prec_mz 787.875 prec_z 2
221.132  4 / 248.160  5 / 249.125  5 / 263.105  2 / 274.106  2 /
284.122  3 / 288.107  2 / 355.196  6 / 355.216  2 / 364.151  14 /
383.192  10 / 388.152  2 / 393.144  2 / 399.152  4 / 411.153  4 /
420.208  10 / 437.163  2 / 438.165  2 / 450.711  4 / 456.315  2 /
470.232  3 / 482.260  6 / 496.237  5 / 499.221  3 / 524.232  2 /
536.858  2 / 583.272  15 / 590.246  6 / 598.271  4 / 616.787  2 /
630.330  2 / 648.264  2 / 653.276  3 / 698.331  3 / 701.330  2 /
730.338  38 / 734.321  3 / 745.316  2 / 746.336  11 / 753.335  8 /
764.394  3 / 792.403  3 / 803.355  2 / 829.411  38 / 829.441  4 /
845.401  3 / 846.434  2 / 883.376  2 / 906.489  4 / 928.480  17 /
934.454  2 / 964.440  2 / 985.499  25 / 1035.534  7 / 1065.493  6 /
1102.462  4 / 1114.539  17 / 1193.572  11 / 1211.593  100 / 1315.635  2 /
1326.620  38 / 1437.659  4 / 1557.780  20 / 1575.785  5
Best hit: TFDPEGVVFYGDTK
ID confidence: 0.99
Mods: none
Monoisotopic mass: 1573.7300 Da
Matched intensity: 71%
Assignments: 248.160 (y2), 249.125 (b2), 284.122 (int PEG), 364.151 (b3), 383.192 (int PEGV), 399.152 (int DPEG), 420.208 (y4), 437.163 (int YGDT), 482.260 (int PEGVV), 583.272 (y5), 590.246 (b5), 730.338 (y6), 746.336 (b7), 829.411 (y7), 845.401 (b8), 928.480 (y8), 985.499 (y9), 1114.539 (y10), 1193.572 (y11-18), 1211.593 (y11), 1326.620 (y12)

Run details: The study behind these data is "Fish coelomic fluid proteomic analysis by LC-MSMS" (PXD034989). The protease here was trypsin. Measurements were performed with timsTOF Pro as the instrument.